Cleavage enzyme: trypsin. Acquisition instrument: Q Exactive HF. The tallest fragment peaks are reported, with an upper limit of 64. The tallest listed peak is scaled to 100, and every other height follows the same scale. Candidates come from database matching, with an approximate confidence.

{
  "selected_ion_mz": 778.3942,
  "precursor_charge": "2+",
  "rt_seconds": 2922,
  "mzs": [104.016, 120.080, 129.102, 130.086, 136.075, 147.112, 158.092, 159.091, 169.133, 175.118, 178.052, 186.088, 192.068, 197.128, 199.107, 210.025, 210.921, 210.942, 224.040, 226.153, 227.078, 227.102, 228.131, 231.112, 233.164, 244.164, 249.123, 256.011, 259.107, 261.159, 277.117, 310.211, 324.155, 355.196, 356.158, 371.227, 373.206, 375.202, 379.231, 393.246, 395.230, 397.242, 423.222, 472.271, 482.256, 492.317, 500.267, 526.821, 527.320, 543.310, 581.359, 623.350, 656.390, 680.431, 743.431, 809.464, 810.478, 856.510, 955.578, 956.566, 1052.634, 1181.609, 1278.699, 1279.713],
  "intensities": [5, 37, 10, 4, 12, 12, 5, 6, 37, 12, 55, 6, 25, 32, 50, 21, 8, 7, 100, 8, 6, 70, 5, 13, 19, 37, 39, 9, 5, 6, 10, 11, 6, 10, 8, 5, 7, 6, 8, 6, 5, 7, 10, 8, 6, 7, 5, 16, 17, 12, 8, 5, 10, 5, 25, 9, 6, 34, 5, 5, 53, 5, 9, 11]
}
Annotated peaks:
y1	147.112
y3	393.246
y4	492.317
y5	623.350
b2	261.159
b3	375.202
y1-H2O	129.102
y1-NH3	130.086
a2	233.164
imm. F	120.080
Call: FINAASAEEMVFVK
Match confidence: 90%
Could also be: nothing close
Modifications: none
Formula: C71H110N16O21S
Precursor mass error: -0.9 ppm
Matched intensity: 11%
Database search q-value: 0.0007
Observed mass: 1554.774 Da
Order not shown by the fragments: F1-I2, A4-E9, F12-V13